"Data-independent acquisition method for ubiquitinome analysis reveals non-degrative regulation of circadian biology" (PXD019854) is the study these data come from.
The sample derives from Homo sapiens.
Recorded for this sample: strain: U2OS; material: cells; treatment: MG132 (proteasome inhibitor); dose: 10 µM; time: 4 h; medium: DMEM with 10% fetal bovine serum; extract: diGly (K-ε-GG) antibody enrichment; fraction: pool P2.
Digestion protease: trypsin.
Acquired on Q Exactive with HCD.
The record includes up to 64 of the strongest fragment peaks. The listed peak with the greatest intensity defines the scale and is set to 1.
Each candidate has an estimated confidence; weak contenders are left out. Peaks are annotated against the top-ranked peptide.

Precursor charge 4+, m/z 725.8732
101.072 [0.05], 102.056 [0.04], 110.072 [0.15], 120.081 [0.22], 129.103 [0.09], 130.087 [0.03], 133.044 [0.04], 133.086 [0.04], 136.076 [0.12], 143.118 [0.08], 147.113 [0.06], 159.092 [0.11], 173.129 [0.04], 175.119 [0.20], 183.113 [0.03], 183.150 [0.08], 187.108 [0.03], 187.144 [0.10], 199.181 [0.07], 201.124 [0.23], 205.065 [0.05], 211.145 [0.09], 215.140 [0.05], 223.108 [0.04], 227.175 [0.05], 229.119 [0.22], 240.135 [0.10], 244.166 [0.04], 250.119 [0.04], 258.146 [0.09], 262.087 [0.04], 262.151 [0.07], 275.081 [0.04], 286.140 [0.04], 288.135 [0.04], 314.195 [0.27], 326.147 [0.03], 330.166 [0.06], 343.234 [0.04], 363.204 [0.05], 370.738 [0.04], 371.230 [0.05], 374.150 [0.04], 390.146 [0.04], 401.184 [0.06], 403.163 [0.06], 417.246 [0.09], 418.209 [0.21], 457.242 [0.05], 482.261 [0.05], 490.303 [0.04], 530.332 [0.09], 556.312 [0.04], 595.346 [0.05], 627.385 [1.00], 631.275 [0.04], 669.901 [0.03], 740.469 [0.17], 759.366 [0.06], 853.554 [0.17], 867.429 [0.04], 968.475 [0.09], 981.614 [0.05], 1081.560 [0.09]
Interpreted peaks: [(175.119, "y(1) +R"), (417.246, "y(3) +LE"), (530.332, "y(4) +L"), (627.385, "y(5) +P"), (314.195, "y(5)++"), (740.469, "y(6) +L"), (370.738, "y(6)++"), (853.554, "y(7) +L"), (981.614, "y(9) +GA"), (229.119, "b(2) +VE"), (330.166, "b(3) +T"), (631.275, "b(5) +WD"), (556.312, "y(10)-NH3++"), (201.124, "a(2)"), (183.150, "internal-LP-CO"), (199.181, "internal-LL-CO"), (205.065, "internal-GM(+15.99)"), (211.145, "internal-LP"), (227.175, "internal-LL"), (262.087, "internal-GGM(+15.99)"), (275.081, "internal-NC(+57.02)"), (288.135, "internal-TW"), (374.150, "internal-VNC(+57.02)"), (401.184, "internal-WDV"), (403.163, "internal-TWD"), (457.242, "internal-DVK(+114.04)"), (102.056, "imm. E"), (133.044, "imm. C(cam)"), (159.092, "imm. W")]
Sequence: VETWDVK(+114.04)DVVNC(+57.02)VGGM(+15.99)GALLPLLER
Confidence: 0.90
Modifications: a diglycine remnant of ubiquitin on K7, carbamidomethylation on C12 and oxidation on M16
Calculated mass: 2899.4572 Da
Intensity explained: 60%
Bond coverage: 10 of 24
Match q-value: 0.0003
From protein: Neurobeachin-like protein 2 (NBEAL2, Q6ZNJ1)
Position in protein: 877-901
Protein's organism: Homo sapiens
Stretches of unproven order: V1-E2, W4-D5, V6-M16, G17-A18, L23-E24